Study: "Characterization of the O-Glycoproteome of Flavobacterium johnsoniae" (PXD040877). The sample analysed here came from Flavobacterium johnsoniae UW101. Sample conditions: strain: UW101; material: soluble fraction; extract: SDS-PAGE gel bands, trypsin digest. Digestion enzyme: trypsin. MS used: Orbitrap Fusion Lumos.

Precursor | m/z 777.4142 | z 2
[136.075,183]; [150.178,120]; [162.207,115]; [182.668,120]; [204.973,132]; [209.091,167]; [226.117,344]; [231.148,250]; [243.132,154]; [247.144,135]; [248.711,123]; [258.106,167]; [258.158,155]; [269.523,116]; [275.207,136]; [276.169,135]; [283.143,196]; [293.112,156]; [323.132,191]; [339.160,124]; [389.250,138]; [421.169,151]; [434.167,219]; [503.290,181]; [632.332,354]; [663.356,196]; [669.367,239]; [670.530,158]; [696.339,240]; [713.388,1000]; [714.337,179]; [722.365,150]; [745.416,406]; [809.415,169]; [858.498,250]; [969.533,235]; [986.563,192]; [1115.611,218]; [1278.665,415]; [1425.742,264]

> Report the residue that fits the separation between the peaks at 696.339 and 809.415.
The separation is 113.076, consistent with leucine or isoleucine (L/I) at residue mass 113.084.

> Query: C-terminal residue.
That is lysine (K).

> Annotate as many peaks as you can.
{"275.207": "y2 +KK", "389.250": "y3 +N", "503.290": "y4 +N", "632.332": "y5 +E", "745.416": "y6 +L", "858.498": "y7 +I", "986.563": "y8 +Q", "1115.611": "y9 +E", "1278.665": "y10 +Y", "1425.742": "y11 +F", "276.169": "b2 +KF", "696.339": "b5 +YEQ", "809.415": "b6 +I", "969.533": "y8-NH3", "258.158": "b2-H2O", "243.132": "int LE", "258.106": "int EQ", "293.112": "int YE", "421.169": "int YEQ", "136.075": "Y immonium"}

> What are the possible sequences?
KFYEQILENNKK - 99%

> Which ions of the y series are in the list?
y2, y3, y4, y5, y6, y7, y8, y9, y10 and y11.

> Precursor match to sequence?
Theoretical m/z 777.4197; mass error -7.1 ppm.